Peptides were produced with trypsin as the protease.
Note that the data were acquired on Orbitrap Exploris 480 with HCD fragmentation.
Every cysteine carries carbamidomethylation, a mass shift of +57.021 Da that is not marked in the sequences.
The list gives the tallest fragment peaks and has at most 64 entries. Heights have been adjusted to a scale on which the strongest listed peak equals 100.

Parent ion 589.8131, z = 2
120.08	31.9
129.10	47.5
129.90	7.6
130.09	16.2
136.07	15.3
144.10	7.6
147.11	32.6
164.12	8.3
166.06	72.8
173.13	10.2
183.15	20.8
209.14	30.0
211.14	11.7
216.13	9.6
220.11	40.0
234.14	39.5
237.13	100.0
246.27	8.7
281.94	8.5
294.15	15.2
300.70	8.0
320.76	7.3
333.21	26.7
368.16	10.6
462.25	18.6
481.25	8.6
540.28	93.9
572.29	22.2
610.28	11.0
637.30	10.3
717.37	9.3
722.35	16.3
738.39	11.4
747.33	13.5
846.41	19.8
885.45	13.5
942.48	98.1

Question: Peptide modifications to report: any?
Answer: No modifications to list.

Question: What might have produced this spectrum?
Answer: VHGFYIEVSK
Confidence in the match: 99%
Competing matches: -

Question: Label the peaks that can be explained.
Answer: b2 (237.13); y8 (942.48); y9++ (540.28); y1-H2O (129.10); y2 (234.14); y1 (147.11); Imm-F (120.08); a2 (209.14); y3 (333.21); b7 (846.41); y4 (462.25); y1-NH3 (130.09); Imm-Y (136.07); b3 (294.15); int GFY (368.16); y2-H2O (216.13); b6 (717.37)

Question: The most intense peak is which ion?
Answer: m/z 237.13, ion b2, the first 2 residues (VH), charge 1+.

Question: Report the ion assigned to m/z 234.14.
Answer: The ion y2 gives the peak at m/z 234.14; it corresponds to the last 2 residues (SK), charge 1+.

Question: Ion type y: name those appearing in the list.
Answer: y1, y2, y3, y4, y8 and y9.

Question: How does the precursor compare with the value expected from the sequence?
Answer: m/z calculated: 589.8139. Resulting error: -1.3 ppm.